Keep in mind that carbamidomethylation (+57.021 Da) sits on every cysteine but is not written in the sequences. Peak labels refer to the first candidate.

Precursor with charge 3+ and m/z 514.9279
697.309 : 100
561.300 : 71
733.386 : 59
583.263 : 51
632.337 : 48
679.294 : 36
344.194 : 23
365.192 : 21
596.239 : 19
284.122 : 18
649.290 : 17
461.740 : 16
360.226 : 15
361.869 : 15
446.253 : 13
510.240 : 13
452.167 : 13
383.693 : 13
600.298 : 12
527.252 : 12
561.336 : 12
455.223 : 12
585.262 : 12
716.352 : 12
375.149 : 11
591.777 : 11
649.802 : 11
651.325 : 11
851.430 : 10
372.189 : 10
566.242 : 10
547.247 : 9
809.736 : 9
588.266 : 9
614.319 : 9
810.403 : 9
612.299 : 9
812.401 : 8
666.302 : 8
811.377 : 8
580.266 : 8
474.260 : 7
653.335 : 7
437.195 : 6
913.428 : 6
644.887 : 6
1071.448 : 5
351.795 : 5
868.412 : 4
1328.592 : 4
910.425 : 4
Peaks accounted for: 360.226 (y3 +VNK) | 474.260 (y4 +N) | 561.300 (y5 +S) | 632.337 (y6 +A) | 733.386 (y7 +T) | 365.192 (b3 +NIH) | 583.263 (b5 +MS) | 697.309 (b6 +N) | 810.403 (b7 +I) | 614.319 (y6-H2O) | 716.352 (y7-NH3) | 649.802 (y12-NH3++) | 566.242 (b5-NH3) | 679.294 (b6-H2O) | 372.189 (ASNV internal)
Interpretation: NIHMSNITASNVNK
Assignment confidence: 0.99
Molecular formula: C63H107N21O22S | Theoretical neutral mass: 1541.7620 Da | Mass error: -0.1 ppm | Source protein: Polygalacturonase (BKM63_19770, A0A1J7CF78) | Taxon: Flavobacterium johnsoniae | Order not fixed by the main ion series: N1-H3, M4-S5, V12-K14

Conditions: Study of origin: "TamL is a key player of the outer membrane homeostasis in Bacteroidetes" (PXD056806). This sample is of Flavobacterium johnsoniae origin. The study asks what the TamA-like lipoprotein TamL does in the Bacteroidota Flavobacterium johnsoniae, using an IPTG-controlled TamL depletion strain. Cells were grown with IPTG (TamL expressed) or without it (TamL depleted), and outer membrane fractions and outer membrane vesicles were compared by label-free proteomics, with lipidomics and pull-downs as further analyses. Recorded for this sample: medium: CYE medium. Digest: trypsin. Source instrument: timsTOF Pro.